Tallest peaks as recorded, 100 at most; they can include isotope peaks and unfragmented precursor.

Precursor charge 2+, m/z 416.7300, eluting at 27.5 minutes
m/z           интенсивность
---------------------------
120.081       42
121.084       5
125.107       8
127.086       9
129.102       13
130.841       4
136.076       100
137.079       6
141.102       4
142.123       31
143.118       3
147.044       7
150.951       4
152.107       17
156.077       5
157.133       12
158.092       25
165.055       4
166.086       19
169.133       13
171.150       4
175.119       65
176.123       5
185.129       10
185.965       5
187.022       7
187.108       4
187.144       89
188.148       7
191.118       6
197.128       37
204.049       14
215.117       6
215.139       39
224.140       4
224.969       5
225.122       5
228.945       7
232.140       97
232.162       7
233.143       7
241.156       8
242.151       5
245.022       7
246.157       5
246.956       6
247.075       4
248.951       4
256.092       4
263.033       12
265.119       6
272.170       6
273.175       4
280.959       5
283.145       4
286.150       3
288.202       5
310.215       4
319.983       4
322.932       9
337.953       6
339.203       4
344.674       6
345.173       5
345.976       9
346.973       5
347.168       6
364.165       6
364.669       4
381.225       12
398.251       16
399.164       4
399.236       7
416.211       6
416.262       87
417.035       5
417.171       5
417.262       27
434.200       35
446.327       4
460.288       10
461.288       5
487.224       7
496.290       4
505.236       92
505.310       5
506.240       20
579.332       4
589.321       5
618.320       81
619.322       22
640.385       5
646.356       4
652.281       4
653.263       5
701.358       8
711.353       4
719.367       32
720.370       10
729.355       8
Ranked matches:
1. LTIASDGR | secure
Mods: none
Chemical formula: C34H61N11O13
Calculated mass: 831.4450 Da
Precursor error: +0.5 ppm
Bond coverage: 7 of 7
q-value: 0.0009
Protein match: Peptidase S9 prolyl oligopeptidase catalytic domain-containing protein (PTSG_09843, F2UNB1)
Position in protein: 180-187
Species: Salpingoeca rosetta
Precursor neutral mass: 831.445 Da
Ions assigned: 157.133 [int(IA-28)]; 158.092 [y1-17]; 175.119 [y1]; 176.123 [y1 13C]; 185.129 [int(IA)]; 187.144 [a2]; 188.148 [a2 13C]; 197.128 [b2-18]; 215.117 [y2-17]; 215.139 [b2]; 232.140 [y2]; 233.143 [y2 13C]; 310.215 [b3-18]; 347.168 [y3]; 434.200 [y4]; 487.224 [y5-18]; 505.236 [y5]; 506.240 [y5 13C]; 618.320 [y6]; 619.322 [y6 13C]; 701.358 [y7-18]; 719.367 [y7]; 720.370 [y7 13C]

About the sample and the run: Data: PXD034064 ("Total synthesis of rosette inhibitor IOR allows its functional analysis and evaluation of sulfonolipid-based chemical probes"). The peptides come from proteins digested with trypsin.